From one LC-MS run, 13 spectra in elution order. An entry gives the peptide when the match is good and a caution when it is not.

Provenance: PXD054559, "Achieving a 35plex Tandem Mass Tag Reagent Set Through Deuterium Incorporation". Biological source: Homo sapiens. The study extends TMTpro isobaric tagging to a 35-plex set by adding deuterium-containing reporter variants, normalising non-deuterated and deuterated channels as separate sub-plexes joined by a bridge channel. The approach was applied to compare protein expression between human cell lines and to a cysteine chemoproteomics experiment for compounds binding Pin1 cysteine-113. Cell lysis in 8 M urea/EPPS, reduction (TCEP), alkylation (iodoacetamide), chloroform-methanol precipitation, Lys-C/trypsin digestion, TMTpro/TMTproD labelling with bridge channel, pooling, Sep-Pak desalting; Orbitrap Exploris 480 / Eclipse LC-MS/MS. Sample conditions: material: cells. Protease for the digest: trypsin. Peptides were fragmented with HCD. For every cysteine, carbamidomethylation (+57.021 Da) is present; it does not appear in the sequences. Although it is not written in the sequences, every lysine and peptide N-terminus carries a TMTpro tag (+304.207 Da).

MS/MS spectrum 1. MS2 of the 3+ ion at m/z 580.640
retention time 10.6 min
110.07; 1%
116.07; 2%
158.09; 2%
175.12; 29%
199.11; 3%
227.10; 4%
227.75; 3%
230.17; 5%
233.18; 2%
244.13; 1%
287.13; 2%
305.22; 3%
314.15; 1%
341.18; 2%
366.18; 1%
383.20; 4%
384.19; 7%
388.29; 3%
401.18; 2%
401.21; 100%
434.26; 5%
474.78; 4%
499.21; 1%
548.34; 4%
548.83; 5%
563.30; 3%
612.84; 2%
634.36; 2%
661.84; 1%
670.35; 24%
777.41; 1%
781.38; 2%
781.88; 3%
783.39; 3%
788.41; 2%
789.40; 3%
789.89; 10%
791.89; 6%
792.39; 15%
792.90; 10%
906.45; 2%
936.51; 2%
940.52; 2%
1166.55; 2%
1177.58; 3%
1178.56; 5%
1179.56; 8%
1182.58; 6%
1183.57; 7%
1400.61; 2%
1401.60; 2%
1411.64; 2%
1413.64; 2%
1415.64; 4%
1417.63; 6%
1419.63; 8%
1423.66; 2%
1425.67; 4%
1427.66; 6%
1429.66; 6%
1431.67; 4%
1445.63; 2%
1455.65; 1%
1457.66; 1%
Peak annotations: 175.12 y1 +R; 401.21 y3 +PE; 474.78 y5(2+) +KD; 434.26 b1 +E; 563.30 b2 +E; 612.84 b5(2+) +NDK; 670.35 b6(2+) +D; 783.39 b8(2+) +PE; 158.09 y1-17; 287.13 y2-17; 383.20 y3-18; 384.19 y3-17; 499.21 y4-17; 661.84 b6-17(2+); 199.11 int. PE-28; 227.10 int. PE; 548.34 int. DK; 777.41 int. NDKD; 305.22 cleaved tag
Sequence: EENDKDPER
Assignment confidence: near certain
Could also be: n/a

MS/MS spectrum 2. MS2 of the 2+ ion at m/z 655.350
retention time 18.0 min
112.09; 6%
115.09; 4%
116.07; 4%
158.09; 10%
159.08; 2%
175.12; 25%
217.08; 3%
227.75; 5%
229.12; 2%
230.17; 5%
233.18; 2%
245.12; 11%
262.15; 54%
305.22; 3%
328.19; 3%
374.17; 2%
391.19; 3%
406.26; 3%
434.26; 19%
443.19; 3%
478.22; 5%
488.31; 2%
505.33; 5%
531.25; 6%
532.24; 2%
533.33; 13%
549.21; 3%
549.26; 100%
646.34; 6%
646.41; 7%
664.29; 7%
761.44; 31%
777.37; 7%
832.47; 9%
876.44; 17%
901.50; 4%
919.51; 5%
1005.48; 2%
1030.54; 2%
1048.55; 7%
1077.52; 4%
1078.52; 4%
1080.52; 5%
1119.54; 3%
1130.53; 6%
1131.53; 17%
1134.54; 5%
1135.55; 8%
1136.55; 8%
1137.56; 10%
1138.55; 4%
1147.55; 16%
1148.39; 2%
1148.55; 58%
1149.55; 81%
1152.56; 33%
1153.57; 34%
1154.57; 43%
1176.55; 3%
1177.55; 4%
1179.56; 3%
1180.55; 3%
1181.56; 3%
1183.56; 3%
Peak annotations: 175.12 y1 +R; 262.15 y2 +S; 391.19 y3 +E; 478.22 y4 +S; 549.26 y5 +A; 664.29 y6 +D; 777.37 y7 +L; 876.44 y8 +V; 434.26 b1 +E; 533.33 b2 +V; 646.41 b3 +L; 761.44 b4 +D; 832.47 b5 +A; 919.51 b6 +S; 1048.55 b7 +E; 158.09 y1-17; 245.12 y2-17; 374.17 y3-17; 531.25 y5-18; 532.24 y5-17; 901.50 b6-18; 1030.54 b7-18; 406.26 a1; 505.33 a2; 646.34 p-18(2+); 159.08 int. AS; 217.08 int. SE; 229.12 int. LD; 328.19 int. VLD; 112.09 immonium R-17; 305.22 cleaved tag
Sequence: EVLDASESR
Assignment confidence: near certain
Could also be: n/a

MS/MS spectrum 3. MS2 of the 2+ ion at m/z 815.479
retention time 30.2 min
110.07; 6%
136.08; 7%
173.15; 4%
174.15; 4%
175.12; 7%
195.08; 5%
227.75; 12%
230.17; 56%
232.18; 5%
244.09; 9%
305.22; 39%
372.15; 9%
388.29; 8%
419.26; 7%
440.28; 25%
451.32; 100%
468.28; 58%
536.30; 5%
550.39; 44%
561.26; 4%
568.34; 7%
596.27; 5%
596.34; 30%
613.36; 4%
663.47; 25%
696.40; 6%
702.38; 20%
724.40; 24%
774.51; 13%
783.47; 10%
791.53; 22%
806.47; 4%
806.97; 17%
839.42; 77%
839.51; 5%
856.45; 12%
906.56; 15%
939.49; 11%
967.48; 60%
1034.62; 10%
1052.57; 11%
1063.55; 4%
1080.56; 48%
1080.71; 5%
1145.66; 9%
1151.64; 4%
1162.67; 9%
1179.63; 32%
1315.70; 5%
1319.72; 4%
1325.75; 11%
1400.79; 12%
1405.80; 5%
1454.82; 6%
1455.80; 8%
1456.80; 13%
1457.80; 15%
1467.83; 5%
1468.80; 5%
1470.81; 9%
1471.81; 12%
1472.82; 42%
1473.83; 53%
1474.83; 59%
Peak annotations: 451.32 y1 +K; 550.39 y2 +V; 663.47 y3 +I; 791.53 y4 +Q; 906.56 y5 +D; 1034.62 y6 +Q; 1162.67 y7 +Q; 468.28 b1 +Y; 596.34 b2 +Q; 724.40 b3 +Q; 839.42 b4 +D; 967.48 b5 +Q; 1080.56 b6 +I; 1179.63 b7 +V; 774.51 y4-17; 1145.66 y7-17; 1063.55 b6-17; 440.28 a1; 568.34 a2; 696.40 a3; 939.49 a5; 1052.57 a6; 1151.64 a7; 806.47 p-18(2+); 806.97 p-17(2+); 244.09 int. QD; 372.15 int. QQD; 136.08 immonium Y; 305.22 cleaved tag
Sequence: YQQDQIVK
Assignment confidence: very likely
Could also be: YQQDQLVK [long shot]
I/L variants: identical fragment masses.

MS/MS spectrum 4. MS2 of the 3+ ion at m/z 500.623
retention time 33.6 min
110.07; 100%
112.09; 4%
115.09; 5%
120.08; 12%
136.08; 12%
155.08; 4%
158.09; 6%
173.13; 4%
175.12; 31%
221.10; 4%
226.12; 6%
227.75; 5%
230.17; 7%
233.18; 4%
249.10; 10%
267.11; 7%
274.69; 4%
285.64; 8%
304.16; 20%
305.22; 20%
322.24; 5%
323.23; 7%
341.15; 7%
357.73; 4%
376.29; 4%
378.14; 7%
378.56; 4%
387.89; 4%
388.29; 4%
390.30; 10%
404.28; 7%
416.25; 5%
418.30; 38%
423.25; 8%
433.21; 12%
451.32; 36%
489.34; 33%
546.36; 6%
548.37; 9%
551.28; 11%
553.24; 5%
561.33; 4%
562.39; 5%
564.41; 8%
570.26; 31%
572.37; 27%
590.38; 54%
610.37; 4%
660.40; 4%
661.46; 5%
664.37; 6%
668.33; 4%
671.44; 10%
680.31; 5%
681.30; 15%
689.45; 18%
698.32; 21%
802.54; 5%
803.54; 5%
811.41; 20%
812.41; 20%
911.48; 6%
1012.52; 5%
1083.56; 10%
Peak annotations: 175.12 y1 +R; 304.16 y2 +E; 433.21 y3 +E; 570.26 y4 +H; 285.64 y4(2+); 698.32 y5 +Q; 811.41 y6 +L; 418.30 b1 +I; 489.34 b2 +A; 590.38 b3 +T; 689.45 b4 +V; 802.54 b5 +L; 158.09 y1-17; 553.24 y4-17; 680.31 y5-18; 681.30 y5-17; 341.15 y5-17(2+); 572.37 b3-18; 671.44 b4-18; 390.30 a1; 562.39 a3; 661.46 a4; 249.10 int. HE-18; 267.11 int. HE; 110.07 immonium H; 112.09 immonium R-17; 305.22 cleaved tag; 812.41 y6 13C
Sequence: IATVLQHEER
Assignment confidence: near certain
Could also be: n/a

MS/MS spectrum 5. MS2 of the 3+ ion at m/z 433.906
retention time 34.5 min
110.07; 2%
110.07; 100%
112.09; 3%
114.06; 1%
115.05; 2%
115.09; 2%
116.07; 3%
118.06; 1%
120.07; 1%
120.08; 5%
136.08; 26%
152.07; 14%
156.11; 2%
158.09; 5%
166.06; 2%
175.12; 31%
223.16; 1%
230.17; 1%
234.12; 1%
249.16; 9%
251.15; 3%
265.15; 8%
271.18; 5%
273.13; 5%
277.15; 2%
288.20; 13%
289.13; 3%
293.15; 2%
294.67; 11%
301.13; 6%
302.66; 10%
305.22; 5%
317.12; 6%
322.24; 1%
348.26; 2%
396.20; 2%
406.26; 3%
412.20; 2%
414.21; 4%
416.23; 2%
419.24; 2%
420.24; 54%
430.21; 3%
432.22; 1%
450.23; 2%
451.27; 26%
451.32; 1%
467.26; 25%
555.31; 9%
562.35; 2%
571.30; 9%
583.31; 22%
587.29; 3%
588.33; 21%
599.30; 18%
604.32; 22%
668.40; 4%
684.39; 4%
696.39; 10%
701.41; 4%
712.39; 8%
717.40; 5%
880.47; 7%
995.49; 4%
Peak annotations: 175.12 y1 +R; 604.32 y5; 302.66 y5(2+); 717.40 y6 +L; 880.47 y7 +Y; 420.24 b1 +D; 583.31 b2 +Y; 696.39 b3 +L; 158.09 y1-17; 587.29 y5-17; 432.22 y7-17(2+); 555.31 a2; 668.40 a3; 430.21 int. MAVQ; 112.09 immonium R-17; 136.08 immonium Y; 305.22 cleaved tag
Sequence: DYLMAVQR
Assignment confidence: very likely
Could also be: n/a

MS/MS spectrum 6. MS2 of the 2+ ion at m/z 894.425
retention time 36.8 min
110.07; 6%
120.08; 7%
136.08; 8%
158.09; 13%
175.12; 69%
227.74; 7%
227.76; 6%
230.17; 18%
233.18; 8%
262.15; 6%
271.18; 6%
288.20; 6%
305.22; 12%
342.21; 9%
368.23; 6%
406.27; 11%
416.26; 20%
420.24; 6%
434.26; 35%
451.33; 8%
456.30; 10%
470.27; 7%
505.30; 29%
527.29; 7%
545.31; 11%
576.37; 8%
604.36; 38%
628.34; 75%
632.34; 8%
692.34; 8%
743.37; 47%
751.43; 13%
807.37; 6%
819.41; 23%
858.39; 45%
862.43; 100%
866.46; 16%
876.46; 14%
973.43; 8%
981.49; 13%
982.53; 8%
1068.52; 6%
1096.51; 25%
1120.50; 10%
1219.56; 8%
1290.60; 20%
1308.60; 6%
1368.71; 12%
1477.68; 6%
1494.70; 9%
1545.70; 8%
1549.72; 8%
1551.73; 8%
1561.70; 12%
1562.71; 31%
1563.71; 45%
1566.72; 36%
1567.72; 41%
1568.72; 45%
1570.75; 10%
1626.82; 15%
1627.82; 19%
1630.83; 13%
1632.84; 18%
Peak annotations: 175.12 y1 +R; 288.20 y2 +L; 416.26 y3 +Q; 545.31 y4 +E; 692.34 y5 +M[Oxidation]; 807.37 y6 +D; 434.26 b1 +E; 505.30 b2 +A; 604.36 b3 +V; 751.43 b4 +F; 866.46 b5 +D; 981.49 b6 +D; 1096.51 b7 +D; 158.09 y1-17; 271.18 y2-17; 527.29 y4-18; 628.34 y5-64; 743.37 y6-64; 858.39 y7-64; 973.43 y8-64; 1219.56 y10-64; 1290.60 y11-64; 1308.60 b9-64; 406.27 a1; 576.37 a3; 1068.52 a7; 862.43 p-64(2+); 120.08 immonium F; 305.22 cleaved tag
Sequence: EAVFDDDM[Oxidation]EQLR
Assignment confidence: near certain
Could also be: n/a

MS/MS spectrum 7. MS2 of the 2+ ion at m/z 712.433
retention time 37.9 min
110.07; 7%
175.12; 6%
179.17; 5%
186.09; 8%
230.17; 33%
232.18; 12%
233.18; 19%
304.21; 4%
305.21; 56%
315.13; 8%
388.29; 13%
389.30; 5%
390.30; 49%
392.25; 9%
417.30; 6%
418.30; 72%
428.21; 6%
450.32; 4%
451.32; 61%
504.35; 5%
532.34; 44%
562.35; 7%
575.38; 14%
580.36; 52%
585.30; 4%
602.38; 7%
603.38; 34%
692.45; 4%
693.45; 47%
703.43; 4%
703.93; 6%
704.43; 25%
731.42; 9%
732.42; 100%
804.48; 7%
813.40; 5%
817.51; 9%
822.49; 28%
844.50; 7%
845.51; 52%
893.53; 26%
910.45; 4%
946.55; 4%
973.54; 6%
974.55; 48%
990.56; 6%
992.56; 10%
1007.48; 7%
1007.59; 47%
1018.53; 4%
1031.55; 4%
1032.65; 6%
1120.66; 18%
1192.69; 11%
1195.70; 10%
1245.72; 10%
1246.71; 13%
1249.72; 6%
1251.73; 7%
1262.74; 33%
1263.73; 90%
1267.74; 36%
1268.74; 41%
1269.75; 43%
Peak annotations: 451.32 y1 +K; 580.36 y2 +E; 693.45 y3 +I; 822.49 y4 +E; 602.38 b3 +TVP; 731.42 b4 +E; 844.50 b5 +I; 973.54 b6 +E; 562.35 y2-18; 804.48 y4-18; 703.43 p-18(2+); 703.93 p-17(2+); 305.21 cleaved tag
Sequence: TVPEIEK
Assignment confidence: toss-up
Could also be: SPILEEK [long shot]
Different peptides fit this precursor.

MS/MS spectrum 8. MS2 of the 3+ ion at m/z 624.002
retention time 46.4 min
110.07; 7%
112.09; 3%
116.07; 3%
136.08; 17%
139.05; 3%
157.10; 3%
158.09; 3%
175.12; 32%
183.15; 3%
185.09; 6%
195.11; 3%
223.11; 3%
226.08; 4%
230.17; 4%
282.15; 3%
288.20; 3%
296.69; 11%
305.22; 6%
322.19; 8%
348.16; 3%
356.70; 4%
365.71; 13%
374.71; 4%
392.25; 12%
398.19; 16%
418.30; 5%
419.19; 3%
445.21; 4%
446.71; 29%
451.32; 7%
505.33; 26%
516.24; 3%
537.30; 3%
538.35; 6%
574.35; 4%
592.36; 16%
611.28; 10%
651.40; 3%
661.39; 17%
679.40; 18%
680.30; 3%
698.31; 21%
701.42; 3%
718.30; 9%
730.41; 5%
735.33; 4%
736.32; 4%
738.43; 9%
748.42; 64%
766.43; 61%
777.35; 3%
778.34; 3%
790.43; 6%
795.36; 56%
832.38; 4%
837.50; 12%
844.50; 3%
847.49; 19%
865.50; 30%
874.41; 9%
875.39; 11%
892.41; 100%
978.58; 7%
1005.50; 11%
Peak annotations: 175.12 y1 +R; 611.28 y5; 698.31 y6 +S; 795.36 y7 +P; 398.19 y7(2+); 892.41 y8 +P; 446.71 y8(2+); 1005.50 y9 +L; 392.25 b1 +S; 505.33 b2 +L; 592.36 b3 +S; 679.40 b4 +S; 766.43 b5 +S; 865.50 b6 +V; 978.58 b7 +L; 158.09 y1-17; 680.30 y6-18; 777.35 y7-18; 778.34 y7-17; 874.41 y8-18; 875.39 y8-17; 574.35 b3-18; 661.39 b4-18; 748.42 b5-18; 847.49 b6-18; 651.40 a4; 738.43 a5; 837.50 a6; 157.10 int. PS-28; 185.09 int. PS; 195.11 int. PP; 282.15 int. PPS; 348.16 int. PSY; 419.19 int. PSYA; 445.21 int. PPSY; 516.24 int. PPSYA; 112.09 immonium R-17; 136.08 immonium Y; 305.22 cleaved tag
Sequence: SLSSSVLPPSYASDR
Assignment confidence: near certain
Could also be: n/a

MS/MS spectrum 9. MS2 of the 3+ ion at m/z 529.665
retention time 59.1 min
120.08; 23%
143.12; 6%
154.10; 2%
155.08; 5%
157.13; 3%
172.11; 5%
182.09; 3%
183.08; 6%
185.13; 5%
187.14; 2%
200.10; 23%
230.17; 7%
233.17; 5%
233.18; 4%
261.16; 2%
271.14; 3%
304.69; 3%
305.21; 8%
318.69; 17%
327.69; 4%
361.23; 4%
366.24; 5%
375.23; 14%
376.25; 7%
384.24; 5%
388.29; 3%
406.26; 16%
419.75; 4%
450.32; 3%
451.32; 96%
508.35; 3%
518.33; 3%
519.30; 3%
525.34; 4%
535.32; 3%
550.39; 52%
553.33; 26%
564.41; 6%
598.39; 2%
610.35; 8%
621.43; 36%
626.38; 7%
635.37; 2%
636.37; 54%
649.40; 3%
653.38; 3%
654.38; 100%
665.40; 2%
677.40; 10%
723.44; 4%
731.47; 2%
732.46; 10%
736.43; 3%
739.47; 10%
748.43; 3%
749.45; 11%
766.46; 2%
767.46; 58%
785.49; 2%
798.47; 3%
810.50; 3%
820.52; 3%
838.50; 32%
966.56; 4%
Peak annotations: 451.32 y1 +K; 550.39 y2 +V; 621.43 y3 +A; 820.52 y5 +AQ; 406.26 b1 +T; 553.33 b2 +F; 654.38 b3 +T; 767.46 b4 +L; 838.50 b5 +A; 966.56 b6 +Q; 731.47 y4-18; 732.46 y4-17; 535.32 b2-18; 636.37 b3-18; 749.45 b4-18; 525.34 a2; 626.38 a3; 739.47 a4; 810.50 a5; 157.13 int. LA-28; 172.11 int. AQ-28; 185.13 int. LA; 200.10 int. AQ; 271.14 int. AQA; 120.08 immonium F; 305.21 cleaved tag
Sequence: TFTLAQAVK
Assignment confidence: near certain
Could also be: n/a

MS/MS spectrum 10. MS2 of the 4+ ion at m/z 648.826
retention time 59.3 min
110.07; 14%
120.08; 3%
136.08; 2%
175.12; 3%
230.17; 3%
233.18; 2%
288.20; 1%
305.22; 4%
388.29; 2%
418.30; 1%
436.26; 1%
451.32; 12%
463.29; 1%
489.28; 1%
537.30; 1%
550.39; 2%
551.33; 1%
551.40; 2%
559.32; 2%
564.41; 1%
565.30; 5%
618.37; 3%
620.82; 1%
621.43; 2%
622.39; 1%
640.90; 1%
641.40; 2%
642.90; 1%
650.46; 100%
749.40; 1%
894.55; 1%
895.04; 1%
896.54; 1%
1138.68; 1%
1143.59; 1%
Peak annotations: 175.12 y1 +R; 288.20 y2 +L; 559.32 y5 +AEA; 463.29 b2 +TG; 110.07 immonium H; 120.08 immonium F; 136.08 immonium Y; 305.22 cleaved tag
Sequence: TGPMGHTYGFIDLDSHAEALR
Assignment confidence: toss-up
Could also be: n/a

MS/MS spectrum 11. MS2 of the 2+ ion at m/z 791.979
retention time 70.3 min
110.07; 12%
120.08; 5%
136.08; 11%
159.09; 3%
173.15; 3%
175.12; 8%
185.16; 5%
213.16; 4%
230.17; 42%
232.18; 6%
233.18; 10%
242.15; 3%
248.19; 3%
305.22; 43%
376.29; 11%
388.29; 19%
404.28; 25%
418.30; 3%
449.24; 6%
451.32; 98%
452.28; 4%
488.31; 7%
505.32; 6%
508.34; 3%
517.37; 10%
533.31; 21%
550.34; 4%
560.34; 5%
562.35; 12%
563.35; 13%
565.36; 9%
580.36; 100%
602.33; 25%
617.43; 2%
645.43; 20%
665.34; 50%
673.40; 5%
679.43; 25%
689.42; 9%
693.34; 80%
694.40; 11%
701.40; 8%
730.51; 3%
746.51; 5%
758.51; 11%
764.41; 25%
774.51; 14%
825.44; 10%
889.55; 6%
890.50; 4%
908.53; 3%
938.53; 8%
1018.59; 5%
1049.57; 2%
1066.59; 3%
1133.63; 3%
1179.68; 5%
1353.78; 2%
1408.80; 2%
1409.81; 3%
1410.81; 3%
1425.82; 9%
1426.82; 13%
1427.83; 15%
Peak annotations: 451.32 y1 +K; 565.36 y2 +N; 825.44 y4 +ME; 938.53 y5 +L; 1066.59 y6 +Q; 1179.68 y7 +L; 404.28 b1 +V; 517.37 b2 +L; 645.43 b3 +Q; 758.51 b4 +L; 889.55 b5 +M; 1018.59 b6 +E; 1049.57 y6-17; 376.29 a1; 617.43 a3; 730.51 a4; 305.22 cleaved tag
Sequence: VLQLMENK
Assignment confidence: near certain
Could also be: n/a

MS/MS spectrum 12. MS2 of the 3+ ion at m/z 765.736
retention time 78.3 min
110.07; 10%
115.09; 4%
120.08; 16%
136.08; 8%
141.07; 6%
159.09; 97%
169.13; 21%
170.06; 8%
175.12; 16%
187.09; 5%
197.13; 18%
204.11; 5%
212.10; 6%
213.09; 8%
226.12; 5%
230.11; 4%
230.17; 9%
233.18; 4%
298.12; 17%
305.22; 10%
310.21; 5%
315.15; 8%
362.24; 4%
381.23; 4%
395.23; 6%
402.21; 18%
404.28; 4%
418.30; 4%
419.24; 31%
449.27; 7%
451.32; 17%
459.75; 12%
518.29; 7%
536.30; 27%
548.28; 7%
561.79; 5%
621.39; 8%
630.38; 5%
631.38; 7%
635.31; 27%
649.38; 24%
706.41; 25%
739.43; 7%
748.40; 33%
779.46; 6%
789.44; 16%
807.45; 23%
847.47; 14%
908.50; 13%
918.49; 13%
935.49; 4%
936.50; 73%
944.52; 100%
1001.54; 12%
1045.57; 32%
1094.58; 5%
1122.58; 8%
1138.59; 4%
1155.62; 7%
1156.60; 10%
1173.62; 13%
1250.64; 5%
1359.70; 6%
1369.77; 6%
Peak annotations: 175.12 y1 +R; 419.24 y3 +PF; 548.28 y4 +E; 635.31 y5 +S; 748.40 y6 +I; 847.47 y7 +V; 944.52 y8 +P; 1045.57 y9 +T; 1173.62 y10 +Q; 1359.70 y11 +W; 362.24 b1 +G; 449.27 b2 +S; 536.30 b3 +S; 649.38 b4 +L; 706.41 b5 +G; 807.45 b6 +T; 936.50 b7 +E; 1122.58 b8 +W; 1250.64 b9 +Q; 402.21 y3-17; 1155.62 y10-18; 1156.60 y10-17; 518.29 b3-18; 631.38 b4-18; 789.44 b6-18; 918.49 b7-18; 621.39 a4; 779.46 a6; 908.50 a7; 1094.58 a8; 169.13 int. PV-28; 197.13 int. PV; 212.10 int. QT-18; 230.11 int. QT; 310.21 int. PVI; 315.15 int. WQ; 120.08 immonium F; 159.09 immonium W; 305.22 cleaved tag
Sequence: GSSLGTEWQTPVISEPFR
Assignment confidence: near certain
Could also be: n/a

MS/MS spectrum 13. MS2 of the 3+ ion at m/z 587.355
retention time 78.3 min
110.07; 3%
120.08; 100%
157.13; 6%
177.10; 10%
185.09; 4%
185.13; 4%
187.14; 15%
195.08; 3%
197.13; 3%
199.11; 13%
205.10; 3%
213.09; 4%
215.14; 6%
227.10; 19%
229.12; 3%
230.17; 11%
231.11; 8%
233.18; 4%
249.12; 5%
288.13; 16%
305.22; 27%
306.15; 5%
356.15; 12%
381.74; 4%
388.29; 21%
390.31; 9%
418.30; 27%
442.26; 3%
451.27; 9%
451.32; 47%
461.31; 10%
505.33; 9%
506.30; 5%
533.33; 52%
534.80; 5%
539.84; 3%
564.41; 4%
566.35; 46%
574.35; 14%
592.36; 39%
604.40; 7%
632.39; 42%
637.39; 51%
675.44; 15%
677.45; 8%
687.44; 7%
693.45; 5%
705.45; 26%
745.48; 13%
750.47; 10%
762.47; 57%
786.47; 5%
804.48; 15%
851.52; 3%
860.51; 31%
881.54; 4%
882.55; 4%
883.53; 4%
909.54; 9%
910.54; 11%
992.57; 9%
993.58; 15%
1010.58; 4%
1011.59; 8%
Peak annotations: 451.32 y1 +K; 566.35 y2 +D; 637.39 y3 +A; 750.47 y4 +L; 851.52 y5 +T; 418.30 b1 +I; 505.33 b2 +S; 592.36 b3 +S; 705.45 b4 +I; 762.47 b5 +G; 909.54 b6 +F; 1010.58 b7 +T; 574.35 b3-18; 687.44 b4-18; 992.57 b7-18; 390.31 a1; 677.45 a4; 881.54 a6; 157.13 int. LA-28; 177.10 int. GF-28; 185.13 int. LA; 187.14 int. TL-28; 197.13 int. TL-18; 205.10 int. GF; 215.14 int. TL; 231.11 int. FT-18; 249.12 int. FT; 288.13 int. GFT-18; 306.15 int. GFT; 120.08 immonium F; 305.22 cleaved tag; 882.55 a6 13C
Sequence: ISSIGFTLADK
Assignment confidence: near certain
Could also be: n/a